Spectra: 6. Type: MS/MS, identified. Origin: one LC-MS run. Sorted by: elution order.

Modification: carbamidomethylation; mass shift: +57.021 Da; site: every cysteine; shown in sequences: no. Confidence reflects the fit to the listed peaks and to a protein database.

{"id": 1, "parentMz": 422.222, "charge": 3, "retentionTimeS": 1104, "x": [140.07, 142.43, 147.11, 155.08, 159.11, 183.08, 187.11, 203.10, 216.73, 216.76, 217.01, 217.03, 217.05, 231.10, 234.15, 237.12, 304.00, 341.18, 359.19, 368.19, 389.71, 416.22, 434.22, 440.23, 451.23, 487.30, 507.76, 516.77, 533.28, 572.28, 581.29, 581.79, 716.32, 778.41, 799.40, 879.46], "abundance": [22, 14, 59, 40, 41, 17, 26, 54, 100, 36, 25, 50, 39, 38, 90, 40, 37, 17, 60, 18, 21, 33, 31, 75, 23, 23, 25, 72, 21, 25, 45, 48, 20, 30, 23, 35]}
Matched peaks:
mz,ion
147.11,y1
183.08,b2-NH3
341.18,y3-H2O
359.19,y3
368.19,b4-H2O
389.71,y6++
416.22,p-H2O+++
440.23,y7++
533.28,y9++
778.41,y6
879.46,y7
What it could be:
1. QASVTYQKPDK: 0.99
Chemical formula: C55H89N15O19
Share of listed intensity explained: 28%
Bond coverage: 5 of 10
Source protein: Syndecan (SDC3, A0AAA9SMH7)
Position in protein: 587-597
Order not fixed by the main ion series: Q1-A2, S3-V4, Y6-K8, P9-D10

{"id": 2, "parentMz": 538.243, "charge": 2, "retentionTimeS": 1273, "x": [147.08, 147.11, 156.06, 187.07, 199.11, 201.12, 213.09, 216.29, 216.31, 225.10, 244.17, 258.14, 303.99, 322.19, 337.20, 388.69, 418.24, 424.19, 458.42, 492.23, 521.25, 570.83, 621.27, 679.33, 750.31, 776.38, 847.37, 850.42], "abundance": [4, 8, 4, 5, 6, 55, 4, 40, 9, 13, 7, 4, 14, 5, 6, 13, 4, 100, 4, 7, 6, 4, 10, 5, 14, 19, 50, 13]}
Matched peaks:
mz,ion
147.11,y1
201.12,a2
258.14,y2-H2O
424.19,y7++
492.23,y4
621.27,y5
750.31,y6
847.37,y7
What it could be:
1. DIPEEESEK: 0.99
Chemical formula: C44H70N10O21
Share of listed intensity explained: 57%
Bond coverage: 5 of 8
Source protein: Interferon-induced GTP-binding protein Mx1 (MX1, P79135)
Position in protein: 352-360
Order not fixed by the main ion series: D1-I2, E6-E8

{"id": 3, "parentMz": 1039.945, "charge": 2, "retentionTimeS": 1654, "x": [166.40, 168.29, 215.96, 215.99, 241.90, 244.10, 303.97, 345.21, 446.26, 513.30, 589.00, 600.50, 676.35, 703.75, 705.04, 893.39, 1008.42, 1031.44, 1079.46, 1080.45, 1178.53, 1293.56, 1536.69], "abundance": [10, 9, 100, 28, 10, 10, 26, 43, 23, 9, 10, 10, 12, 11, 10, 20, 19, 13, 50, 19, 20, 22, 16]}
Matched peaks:
mz,ion
345.21,y3
446.26,y4
676.35,y6
893.39,y8
1008.42,y9
1031.44,p-NH3++
1079.46,y10
1178.53,y11
1293.56,y12
What it could be:
1. VGEEQDQDVADGCTETPTK: 0.90
Chemical formula: C82H131N23O38S
Share of listed intensity explained: 44%
Bond coverage: 8 of 18
Source protein: AHNAK nucleoprotein 2 (AHNAK2, A0A3Q1MK97)
Position in protein: 105-123
Order not fixed by the main ion series: V1-Q7, G12-C13, T14-E15, P17-K19

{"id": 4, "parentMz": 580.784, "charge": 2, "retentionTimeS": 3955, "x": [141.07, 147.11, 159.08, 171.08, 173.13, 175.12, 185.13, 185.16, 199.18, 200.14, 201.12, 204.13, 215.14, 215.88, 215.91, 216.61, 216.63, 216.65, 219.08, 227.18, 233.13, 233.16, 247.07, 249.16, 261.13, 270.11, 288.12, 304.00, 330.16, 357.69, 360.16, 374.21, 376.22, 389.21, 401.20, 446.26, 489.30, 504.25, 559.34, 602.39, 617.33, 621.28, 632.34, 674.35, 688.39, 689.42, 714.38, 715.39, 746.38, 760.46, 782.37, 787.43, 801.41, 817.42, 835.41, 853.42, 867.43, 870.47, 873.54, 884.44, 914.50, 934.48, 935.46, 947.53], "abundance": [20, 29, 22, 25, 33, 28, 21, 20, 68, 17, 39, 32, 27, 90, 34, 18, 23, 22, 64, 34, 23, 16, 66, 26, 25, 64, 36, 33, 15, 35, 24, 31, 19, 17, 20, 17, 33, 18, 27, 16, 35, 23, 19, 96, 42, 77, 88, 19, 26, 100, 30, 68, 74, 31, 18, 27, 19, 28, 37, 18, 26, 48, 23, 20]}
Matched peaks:
mz,ion
175.12,y1
219.08,a2
247.07,b2
357.69,y6++
360.16,b3
401.20,y7++
617.33,y5
714.38,y6
801.41,y7
853.42,b8-H2O
914.50,y8
What it could be:
1. DMLSPVDIDR: 0.99
Chemical formula: C48H81N13O18S
Share of listed intensity explained: 22%
Bond coverage: 5 of 9
Source protein: Phospholipid phosphatase 3 (PLPP3, Q3SZE3)
Position in protein: 295-304
Order not fixed by the main ion series: D1-M2, V6-D9

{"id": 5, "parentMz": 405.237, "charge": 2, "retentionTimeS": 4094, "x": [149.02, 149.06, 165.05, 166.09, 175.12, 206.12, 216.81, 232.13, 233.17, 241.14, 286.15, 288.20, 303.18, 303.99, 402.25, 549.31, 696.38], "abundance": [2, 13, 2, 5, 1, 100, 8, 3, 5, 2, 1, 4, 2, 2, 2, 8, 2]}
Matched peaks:
mz,ion
175.12,y1
233.17,a2
286.15,y3-NH3
303.18,y3
402.25,y4
549.31,y5
696.38,y6
What it could be:
1. LFFVGAR: 0.90
Chemical formula: C40H60N10O8
Share of listed intensity explained: 13%
Bond coverage: 5 of 6
Source protein: Blood-brain barrier large neutral amino acid transporter (SLC7A5, Q9TU26)
Position in protein: 347-353
Order not fixed by the main ion series: G5-A6

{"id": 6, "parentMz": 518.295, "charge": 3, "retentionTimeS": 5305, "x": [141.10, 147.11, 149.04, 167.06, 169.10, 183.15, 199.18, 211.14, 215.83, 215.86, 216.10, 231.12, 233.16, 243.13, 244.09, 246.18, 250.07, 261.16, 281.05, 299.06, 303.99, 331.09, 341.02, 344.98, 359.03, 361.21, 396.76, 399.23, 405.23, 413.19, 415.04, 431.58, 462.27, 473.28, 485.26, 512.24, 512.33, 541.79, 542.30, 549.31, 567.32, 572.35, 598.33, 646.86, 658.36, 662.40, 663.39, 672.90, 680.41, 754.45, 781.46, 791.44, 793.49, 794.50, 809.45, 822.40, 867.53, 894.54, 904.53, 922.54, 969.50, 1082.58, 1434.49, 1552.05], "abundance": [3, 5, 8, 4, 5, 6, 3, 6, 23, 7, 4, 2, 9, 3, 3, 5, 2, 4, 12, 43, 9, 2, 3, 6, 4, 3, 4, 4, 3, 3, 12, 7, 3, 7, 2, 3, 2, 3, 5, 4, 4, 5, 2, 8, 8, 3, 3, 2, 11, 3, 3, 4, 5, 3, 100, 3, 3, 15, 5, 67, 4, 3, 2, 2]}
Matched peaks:
mz,ion
147.11,y1
233.16,a2
261.16,b2
431.58,y12+++
485.26,y9++
541.79,y10++
598.33,y11++
646.86,y12++
969.50,y9
1082.58,y10
What it could be:
1. IFPLLGLHEEGLSK: 0.90
Chemical formula: C73H117N17O20
Share of listed intensity explained: 9%
Bond coverage: 5 of 13
Source protein: Conserved oligomeric Golgi complex subunit 4 (COG4, Q3MHG0)
Position in protein: 221-234
Order not fixed by the main ion series: I1-F2, G6-S13

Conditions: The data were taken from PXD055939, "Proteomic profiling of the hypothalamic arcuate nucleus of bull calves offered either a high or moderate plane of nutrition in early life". The sample derives from Bos taurus. The sample: material: hypothalamic arcuate nucleus. Proteins were digested with trypsin. Precursors were fragmented using HCD; instrument: Q Exactive HF.